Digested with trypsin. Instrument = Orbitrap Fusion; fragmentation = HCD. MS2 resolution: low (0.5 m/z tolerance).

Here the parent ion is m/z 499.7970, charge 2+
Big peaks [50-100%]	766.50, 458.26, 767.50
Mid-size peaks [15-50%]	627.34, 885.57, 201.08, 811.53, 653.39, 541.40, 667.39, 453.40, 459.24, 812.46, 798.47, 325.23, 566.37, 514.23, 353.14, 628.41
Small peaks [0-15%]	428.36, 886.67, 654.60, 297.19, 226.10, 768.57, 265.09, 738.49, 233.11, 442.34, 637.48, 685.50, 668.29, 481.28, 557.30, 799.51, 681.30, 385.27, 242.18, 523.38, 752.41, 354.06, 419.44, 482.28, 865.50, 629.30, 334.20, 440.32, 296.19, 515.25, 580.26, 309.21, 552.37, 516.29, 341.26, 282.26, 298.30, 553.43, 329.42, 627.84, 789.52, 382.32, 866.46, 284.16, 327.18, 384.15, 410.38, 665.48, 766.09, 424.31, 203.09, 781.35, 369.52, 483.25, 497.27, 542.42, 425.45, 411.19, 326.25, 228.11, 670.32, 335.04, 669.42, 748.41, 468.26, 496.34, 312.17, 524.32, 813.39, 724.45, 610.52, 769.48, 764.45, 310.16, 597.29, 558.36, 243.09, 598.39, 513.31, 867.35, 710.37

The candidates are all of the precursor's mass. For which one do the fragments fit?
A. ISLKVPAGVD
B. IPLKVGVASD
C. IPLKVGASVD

ISLKVPAGVD, labeled A. Number of matched b and y ions: 12 for A, 3 for B and 5 for C.

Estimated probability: 0.99
Fragment ions:
766.50,b8
458.26,y5
767.50,b8 iso1
885.57,y9
201.08,b2
541.40,b5
667.39,y7-18
459.24,y5 iso1
798.47,y8
886.67,y9 iso1
233.11,y2
442.34,b4
685.50,y7
668.29,y7-18 iso1
557.30,y6
799.51,y8 iso1
523.38,b5-18
865.50,b9
296.19,b3-18
424.31,b4-18
542.42,b5 iso1
748.41,b8-18
558.36,y6 iso1